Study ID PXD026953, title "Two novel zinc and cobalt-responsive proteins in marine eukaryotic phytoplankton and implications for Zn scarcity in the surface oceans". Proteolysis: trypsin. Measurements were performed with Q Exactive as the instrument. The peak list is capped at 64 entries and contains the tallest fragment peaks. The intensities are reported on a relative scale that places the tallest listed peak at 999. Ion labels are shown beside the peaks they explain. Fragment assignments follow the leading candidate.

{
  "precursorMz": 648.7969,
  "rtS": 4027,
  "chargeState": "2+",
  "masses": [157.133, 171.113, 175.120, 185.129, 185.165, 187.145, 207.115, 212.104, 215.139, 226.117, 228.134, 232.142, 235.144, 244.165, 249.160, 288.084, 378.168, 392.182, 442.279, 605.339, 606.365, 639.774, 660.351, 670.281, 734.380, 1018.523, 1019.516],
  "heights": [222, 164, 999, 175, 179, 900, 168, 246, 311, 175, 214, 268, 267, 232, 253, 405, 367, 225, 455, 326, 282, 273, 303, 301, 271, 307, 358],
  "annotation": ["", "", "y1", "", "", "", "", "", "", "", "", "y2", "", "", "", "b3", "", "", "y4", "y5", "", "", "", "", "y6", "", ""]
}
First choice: DGDFQEYPLGR
Reliability: confident, 99%
Chemical formula: C57H81N15O20 | Theoretical neutral mass: 1295.5782 Da | Intensity explained: 31% | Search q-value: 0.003